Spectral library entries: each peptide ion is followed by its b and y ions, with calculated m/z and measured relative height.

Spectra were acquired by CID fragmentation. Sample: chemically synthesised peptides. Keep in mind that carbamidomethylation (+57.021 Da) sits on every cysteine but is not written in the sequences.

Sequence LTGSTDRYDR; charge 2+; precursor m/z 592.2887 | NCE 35
175.1190|18 "y1"
215.1390|5 "b2"
272.1605|1 "b3"
290.1459|2 "y2"
359.1925|2 "b4"
362.6723|2 "y5++"
413.1961|2 "y6++"
447.7194|3 "b8++"
453.2092|10 "y3"
456.7121|3 "y7++"
460.2402|1 "b5"
485.2229|10 "y8++"
505.2329|3 "b9++"
535.7467|18 "y9++"
575.2672|35 "b6"
609.3104|14 "y4"
724.3373|1 "y5"
731.3682|5 "b7"
825.3849|1 "y6"
894.4316|2 "b8"
912.4170|2 "y7"
969.4385|1 "y8"
1009.4585|100 "b9"

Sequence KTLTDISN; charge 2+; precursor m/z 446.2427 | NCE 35
133.0608|18 "y1"
220.0928|58 "y2"
230.1499|7 "b2"
333.1768|14 "y3"
336.7000|5 "b6++"
343.2340|23 "b3"
380.2160|6 "b7++"
549.2515|25 "y5"
559.3086|21 "b5"
662.3356|8 "y6"
672.3926|100 "b6"
759.4247|100 "b7"
763.3832|2 "y7"

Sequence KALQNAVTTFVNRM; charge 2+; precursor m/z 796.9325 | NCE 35
306.1594|2 "y2"
313.2234|6 "b3"
363.2189|1 "b7++"
413.7427|2 "b8++"
420.2024|14 "y3"
441.2820|4 "b4"
464.2665|2 "b9++"
484.2551|2 "y8++"
519.2708|18 "y4"
537.8007|9 "b10++"
555.3250|5 "b5"
576.7952|2 "y10++"
626.3621|10 "b6"
640.8244|3 "y11++"
644.3564|2 "b12++"
666.3392|30 "y5"
697.3665|8 "y12++"
722.4070|34 "b13++"
725.4304|22 "b7"
732.8850|15 "y13++"
767.3868|33 "y6"
826.4781|8 "b8"
868.4346|100 "y7"
927.5258|8 "b9"
967.5030|68 "y8"
1038.5400|45 "y9"
1074.5942|8 "b10"
1152.5830|54 "y10"
1173.6626|9 "b11"
1280.6416|29 "y11"
1287.7056|3 "b12"
1393.7256|16 "y12"
1464.7628|18 "y13"

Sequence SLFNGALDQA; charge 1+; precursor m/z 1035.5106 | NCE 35
446.2245|5 "y4"
462.2347|2 "b4"
517.2617|4 "y5"
519.2562|5 "b5"
574.2831|22 "y6"
590.2933|22 "b6"
688.3260|40 "y7"
703.3774|29 "b7"
818.4043|94 "b8"
835.3945|73 "y8"
946.4629|100 "b9"

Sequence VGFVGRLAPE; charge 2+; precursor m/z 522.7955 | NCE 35
245.1132|59 "y2"
304.1656|6 "b3"
316.1503|3 "y3"
400.7425|2 "b8++"
403.2340|5 "b4"
444.7505|14 "y8++"
449.2689|7 "b9++"
473.2613|2 "y9++"
585.3355|1 "y5"
616.3566|3 "b6"
642.3569|19 "y6"
729.4406|6 "b7"
741.4254|8 "y7"
800.4777|100 "b8"
888.4938|2 "y8"
897.5305|2 "b9"
945.5153|2 "y9"

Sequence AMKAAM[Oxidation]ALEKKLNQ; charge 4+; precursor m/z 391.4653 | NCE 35
147.0764|2 "y1"
203.0849|3 "b2"
310.6484|2 "b6++"
315.7003|3 "y5++"
346.1669|2 "b7++"
354.5209|2 "b10+++"
364.2024|2 "y9+++"
374.2034|4 "y3"
380.2216|2 "y6++"
402.2169|1 "b4"
436.7636|3 "y7++"
454.2588|89 "y12+++"
467.2303|5 "b9++"
472.2822|10 "y8++"
473.2541|5 "b5"
497.9389|100 "y13+++"
545.7999|3 "y9++"
581.3184|2 "y10++"
616.8370|11 "y11++"
680.8845|2 "y12++"

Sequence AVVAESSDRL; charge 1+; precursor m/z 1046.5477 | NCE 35
470.2609|5 "b5"
557.2930|5 "b6"
577.2940|100 "y5"
706.3366|10 "y6"
759.3519|10 "b8"
777.3737|10 "y7"
876.4421|5 "y8"
915.4531|90 "b9"